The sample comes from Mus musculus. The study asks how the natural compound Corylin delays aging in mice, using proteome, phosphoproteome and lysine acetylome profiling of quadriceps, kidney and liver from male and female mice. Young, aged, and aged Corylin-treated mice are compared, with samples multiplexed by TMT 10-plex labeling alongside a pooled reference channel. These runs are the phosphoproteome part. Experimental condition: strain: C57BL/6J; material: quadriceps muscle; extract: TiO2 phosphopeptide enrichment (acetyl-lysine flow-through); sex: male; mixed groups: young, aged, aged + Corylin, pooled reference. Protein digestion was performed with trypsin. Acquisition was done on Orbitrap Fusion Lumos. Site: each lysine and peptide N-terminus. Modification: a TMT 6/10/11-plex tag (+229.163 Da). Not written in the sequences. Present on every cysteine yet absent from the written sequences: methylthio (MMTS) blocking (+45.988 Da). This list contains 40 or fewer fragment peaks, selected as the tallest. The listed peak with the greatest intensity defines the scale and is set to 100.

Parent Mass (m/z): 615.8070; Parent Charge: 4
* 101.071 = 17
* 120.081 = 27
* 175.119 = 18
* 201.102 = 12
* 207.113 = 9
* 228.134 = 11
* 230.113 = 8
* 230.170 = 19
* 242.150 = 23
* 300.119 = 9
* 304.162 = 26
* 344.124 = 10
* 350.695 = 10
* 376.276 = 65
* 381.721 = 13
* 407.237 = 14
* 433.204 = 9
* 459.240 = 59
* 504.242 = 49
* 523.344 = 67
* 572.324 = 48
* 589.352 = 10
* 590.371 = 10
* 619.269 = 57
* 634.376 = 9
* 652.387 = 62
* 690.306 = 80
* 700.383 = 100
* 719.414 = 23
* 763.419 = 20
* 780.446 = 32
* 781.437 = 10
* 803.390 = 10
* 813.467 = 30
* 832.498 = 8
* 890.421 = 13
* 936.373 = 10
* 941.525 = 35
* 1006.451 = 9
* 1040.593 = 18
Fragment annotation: y1 +R at 175.119 | y2 +E at 304.162 | y3 +E at 433.204 | y4 +A at 504.242 | y5 +D at 619.269 | y6 +A at 690.306 | y7 +L at 803.390 | y8 +S at 890.421 | b2 +ND at 459.240 | b3 +L at 572.324 | b4 +Q at 700.383 | b5 +L at 813.467 | b6 +Q at 941.525 | b7 +V at 1040.593 | internal-QV at 228.134 | internal-LQ at 242.150 | Imm-Q at 101.071 | intact tag at 230.170
Leading candidate: NDLQLQVQSEADSLADAEER
Confidence: confident
Could also be: none
Measured neutral mass: 2459.199 Da
Order taken from the database: N1-D2, Q8-D12